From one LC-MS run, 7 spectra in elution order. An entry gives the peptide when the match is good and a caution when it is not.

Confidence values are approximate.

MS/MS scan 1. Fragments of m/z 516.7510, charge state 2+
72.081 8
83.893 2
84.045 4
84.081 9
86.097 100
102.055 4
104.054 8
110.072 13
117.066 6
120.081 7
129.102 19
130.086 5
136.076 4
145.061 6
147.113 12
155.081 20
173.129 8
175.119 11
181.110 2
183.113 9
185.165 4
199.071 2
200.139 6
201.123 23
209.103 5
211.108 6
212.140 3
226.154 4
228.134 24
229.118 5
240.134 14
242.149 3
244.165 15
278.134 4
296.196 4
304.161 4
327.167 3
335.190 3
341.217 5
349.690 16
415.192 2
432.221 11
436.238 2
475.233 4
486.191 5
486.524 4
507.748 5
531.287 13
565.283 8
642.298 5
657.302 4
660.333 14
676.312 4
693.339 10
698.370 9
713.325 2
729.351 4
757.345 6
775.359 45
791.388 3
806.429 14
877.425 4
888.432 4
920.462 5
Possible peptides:
- GSLS(fo)EVQER | 0.90
Fragment annotation: imm V = 72.081, imm E-H2O = 84.045, imm L/I = 86.097, imm E = 102.055, a2 = 117.066, b2 = 145.061, int. SL-CO = 173.129, y1 = 175.119, int. SL-H2O = 183.113, int. VQ-CO = 200.139, int. SL = 201.123, int. LS(fo)-H2O = 211.108, int. VQ = 228.134, int. LS(fo) = 229.118, b3-H2O = 240.134, y2 = 304.161, y3-NH3 = 415.192, y3 = 432.221, prec-H2O²⁺ = 507.748, y4 = 531.287, y5 = 660.333, b7 = 729.351, y6-H2O = 757.345, y6 = 775.359, y7 = 888.432

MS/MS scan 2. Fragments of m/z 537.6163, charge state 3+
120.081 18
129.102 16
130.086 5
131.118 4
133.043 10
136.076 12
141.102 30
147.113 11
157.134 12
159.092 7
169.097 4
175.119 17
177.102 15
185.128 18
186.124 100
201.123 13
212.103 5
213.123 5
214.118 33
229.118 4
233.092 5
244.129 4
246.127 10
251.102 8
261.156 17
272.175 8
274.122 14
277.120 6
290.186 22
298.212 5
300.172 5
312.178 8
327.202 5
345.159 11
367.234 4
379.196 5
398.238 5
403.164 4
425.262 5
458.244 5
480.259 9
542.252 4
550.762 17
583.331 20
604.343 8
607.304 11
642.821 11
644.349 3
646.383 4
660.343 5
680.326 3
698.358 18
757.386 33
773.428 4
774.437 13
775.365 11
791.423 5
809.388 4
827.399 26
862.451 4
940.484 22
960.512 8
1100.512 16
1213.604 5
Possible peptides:
- (cam)-GVIALC(cam)LEDGTLHR | 0.70
- something unlisted | 0.30
Fragment annotation: imm C(cam) = 133.043, int. IA-CO = 157.134, y1 = 175.119, int. IA = 185.128, a2 = 186.124, b2 = 214.118, int. LC(cam)-CO = 246.127, int. LC(cam) = 274.122, int. IAL = 298.212, y2 = 312.178, b3 = 327.202, int. ALC(cam) = 345.159, b4 = 398.238, int. C(cam)LE = 403.164, y3 = 425.262, int. IALC(cam) = 458.244, y9-NH3²⁺ = 542.252, y9²⁺ = 550.762, y5 = 583.331, y10²⁺ = 607.304, y11²⁺ = 642.821, y6 = 698.358, y7-H2O = 809.388, y7 = 827.399, y8 = 940.484, y9 = 1100.512, y10 = 1213.604

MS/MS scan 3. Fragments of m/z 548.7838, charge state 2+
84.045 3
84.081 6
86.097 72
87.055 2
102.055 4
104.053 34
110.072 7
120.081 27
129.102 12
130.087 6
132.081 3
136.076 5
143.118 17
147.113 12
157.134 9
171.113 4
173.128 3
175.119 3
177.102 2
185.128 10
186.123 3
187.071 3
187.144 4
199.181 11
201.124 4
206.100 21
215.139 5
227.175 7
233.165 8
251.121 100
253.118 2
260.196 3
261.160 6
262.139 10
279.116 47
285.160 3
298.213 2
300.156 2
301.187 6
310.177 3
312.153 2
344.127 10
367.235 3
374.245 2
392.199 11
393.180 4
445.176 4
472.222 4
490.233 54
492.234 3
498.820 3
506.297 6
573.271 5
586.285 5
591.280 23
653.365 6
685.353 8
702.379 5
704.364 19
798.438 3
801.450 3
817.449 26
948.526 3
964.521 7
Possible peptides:
- MFLLTPMDK isolated at M+1 | 0.99
Fragment annotation: imm K-NH3 = 84.081, imm L/I = 86.097, imm M = 104.053, imm F = 120.081, y1-H2O = 129.102, y1-NH3 = 130.087, y1 = 147.113, int. LT-CO = 187.144, int. LL-CO = 199.181, int. LT = 215.139, int. LL = 227.175, int. FL-CO = 233.165, a2 = 251.121, int. FL = 261.160, y2 = 262.139, b2 = 279.116, int. PMD = 344.127, int. FLL = 374.245, b3 = 392.199, y3 = 393.180, int. TPMD = 445.176, y4-H2O = 472.222, y4 = 490.233, y5-H2O = 573.271, y5 = 591.280, y6 = 704.364, y7 = 817.449, y8 = 964.521

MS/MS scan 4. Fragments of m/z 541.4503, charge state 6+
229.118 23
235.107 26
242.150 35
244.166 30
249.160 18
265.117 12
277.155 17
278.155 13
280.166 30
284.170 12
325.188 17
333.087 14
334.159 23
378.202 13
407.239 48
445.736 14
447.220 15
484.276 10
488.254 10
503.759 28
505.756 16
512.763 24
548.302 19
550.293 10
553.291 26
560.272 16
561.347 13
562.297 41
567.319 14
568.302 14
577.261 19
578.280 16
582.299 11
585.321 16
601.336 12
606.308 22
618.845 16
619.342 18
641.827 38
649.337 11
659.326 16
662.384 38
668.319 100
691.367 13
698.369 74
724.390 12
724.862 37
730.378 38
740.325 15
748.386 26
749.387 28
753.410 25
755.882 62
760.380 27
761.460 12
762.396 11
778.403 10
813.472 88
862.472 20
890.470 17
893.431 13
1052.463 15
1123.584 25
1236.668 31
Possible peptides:
- IPVNSHFQTVLPNIYAIGDC(cam)IHGPMLAHK isolated at M+1 | 0.90
Fragment annotation: int. AIG = 242.150, y2 = 284.170, int. LPN = 325.188, int. GDC(cam) = 333.087, y8²⁺ = 445.736, int. PNIY = 488.254, b9-H2O²⁺ = 503.759, b9²⁺ = 512.763, b10-H2O²⁺ = 553.291, b10²⁺ = 562.297, y10²⁺ = 582.299, b11²⁺ = 618.845, b11²⁺ M+1 = 619.342, prec⁵⁺ = 649.337, y12-H2O²⁺ = 659.326, y12²⁺ = 668.319, b13²⁺ = 724.390, y13²⁺ = 724.862, y7 = 753.410, y14²⁺ = 760.380, b7-NH3 = 778.403, b15²⁺ = 862.472, y8 = 890.470, b10 = 1123.584, b11 = 1236.668

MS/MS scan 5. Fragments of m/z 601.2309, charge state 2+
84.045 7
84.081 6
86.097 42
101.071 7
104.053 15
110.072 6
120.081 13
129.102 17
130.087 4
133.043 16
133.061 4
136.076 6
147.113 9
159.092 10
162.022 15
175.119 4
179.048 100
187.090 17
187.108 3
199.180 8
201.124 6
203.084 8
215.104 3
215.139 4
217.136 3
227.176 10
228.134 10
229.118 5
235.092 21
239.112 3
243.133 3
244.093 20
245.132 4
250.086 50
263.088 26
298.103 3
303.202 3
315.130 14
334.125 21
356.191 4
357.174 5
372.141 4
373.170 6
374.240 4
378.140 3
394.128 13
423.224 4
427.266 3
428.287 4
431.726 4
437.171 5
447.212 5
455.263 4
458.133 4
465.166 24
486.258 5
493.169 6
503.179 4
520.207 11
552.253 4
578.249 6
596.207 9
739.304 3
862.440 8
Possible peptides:
- MMMAMIDQAC(cam) | 0.99
Fragment annotation: imm Q-NH3 = 84.045, imm L/I = 86.097, imm Q = 101.071, imm M = 104.053, imm C(cam) = 133.043, y1 = 179.048, int. ID-CO = 201.124, int. MA = 203.084, int. MI-CO = 217.136, int. ID = 229.118, a2 = 235.092, int. DQ = 244.093, int. MI = 245.132, y2 = 250.086, b2 = 263.088, int. DQA = 315.130, int. MMA = 334.125, int. IDQ = 357.174, y3 = 378.140, b3 = 394.128, a4 = 437.171, int. MAMI = 447.212, b4 = 465.166, y4 = 493.169, b5 = 596.207

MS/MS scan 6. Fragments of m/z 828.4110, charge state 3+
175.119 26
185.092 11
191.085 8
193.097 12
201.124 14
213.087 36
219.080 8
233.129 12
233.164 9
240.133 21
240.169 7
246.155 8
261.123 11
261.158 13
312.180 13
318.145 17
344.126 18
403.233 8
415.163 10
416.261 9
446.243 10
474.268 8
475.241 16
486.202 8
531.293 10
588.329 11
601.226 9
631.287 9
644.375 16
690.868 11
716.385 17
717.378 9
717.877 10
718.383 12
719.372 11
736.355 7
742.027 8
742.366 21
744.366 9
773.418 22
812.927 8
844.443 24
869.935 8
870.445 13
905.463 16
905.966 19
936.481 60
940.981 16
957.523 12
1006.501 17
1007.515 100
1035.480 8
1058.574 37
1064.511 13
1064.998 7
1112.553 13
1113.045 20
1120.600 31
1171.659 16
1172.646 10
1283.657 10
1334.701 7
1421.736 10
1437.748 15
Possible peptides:
- GSLPDMAADTTSYITLQQLYHR isolated at M+2 | 0.99
Fragment annotation: y1 = 175.119, b3-H2O = 240.133, y2 = 312.180, int. PDM = 344.126, int. PDMA = 415.163, y3 = 475.241, int. PDMAA = 486.202, y4 = 588.329, int. PDMAAD = 601.226, y5 = 716.385, y19³⁺ = 742.027, y19³⁺ M+1 = 742.366, y6 = 844.443, y14²⁺ = 869.935, y14²⁺ M+1 = 870.445, y15²⁺ = 905.463, y15²⁺ M+1 = 905.966, y16²⁺ = 940.981, y7 = 957.523, y17²⁺ = 1006.501, y8 = 1058.574, y19²⁺ = 1112.553, y19²⁺ M+1 = 1113.045, y9 = 1171.659

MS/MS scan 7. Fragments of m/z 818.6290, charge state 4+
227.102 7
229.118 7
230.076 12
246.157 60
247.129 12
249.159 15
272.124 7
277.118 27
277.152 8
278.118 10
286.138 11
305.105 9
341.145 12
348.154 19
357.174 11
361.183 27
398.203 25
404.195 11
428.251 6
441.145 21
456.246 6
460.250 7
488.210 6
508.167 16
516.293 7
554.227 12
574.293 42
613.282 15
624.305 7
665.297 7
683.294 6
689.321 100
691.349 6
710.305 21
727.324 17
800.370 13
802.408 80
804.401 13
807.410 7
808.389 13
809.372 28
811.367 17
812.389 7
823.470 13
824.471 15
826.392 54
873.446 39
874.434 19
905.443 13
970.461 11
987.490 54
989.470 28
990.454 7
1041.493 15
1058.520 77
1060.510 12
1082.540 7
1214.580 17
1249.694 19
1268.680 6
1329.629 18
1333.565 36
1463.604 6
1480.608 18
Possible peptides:
- VGPETENVYNDDFFEALDGVANALDNVDAR isolated at M+2 | 0.98
Fragment annotation: int. PE = 227.102, int. LD = 229.118, int. ND = 230.076, y2 = 246.157, int. DGV = 272.124, int. FE = 277.118, int. LDG = 286.138, int. FEA = 348.154, int. ALDG = 357.174, y3 = 361.183, y4 = 460.250, int. YNDD = 508.167, y5 = 574.293, b6 = 613.282, y6 = 689.321, b7-NH3 = 710.305, b7 = 727.324, y7 = 802.408, b8-H2O = 808.389, b8-NH3 = 809.372, b8 = 826.392, y8 = 873.446, y9-NH3 = 970.461, y9 = 987.490, b9 = 989.470, y10-NH3 = 1041.493, y10 = 1058.520, y13 = 1329.629, b12 = 1333.565, b13-NH3 = 1463.604, b13 = 1480.608

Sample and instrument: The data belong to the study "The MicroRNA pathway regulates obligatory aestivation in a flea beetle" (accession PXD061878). The sample comes from Psylliodes chrysocephalus. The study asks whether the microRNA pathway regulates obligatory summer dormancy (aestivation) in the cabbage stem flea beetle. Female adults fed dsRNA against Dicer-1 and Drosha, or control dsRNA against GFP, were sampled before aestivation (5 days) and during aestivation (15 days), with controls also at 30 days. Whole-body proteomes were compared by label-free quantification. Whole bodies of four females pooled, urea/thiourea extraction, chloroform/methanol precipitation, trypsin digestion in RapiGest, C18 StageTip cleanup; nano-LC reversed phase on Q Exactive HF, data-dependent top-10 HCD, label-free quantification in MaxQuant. The sample: material: whole body, adult females (pool of 4). The peptides result from digestion with trypsin. Note that fragmentation was by HCD.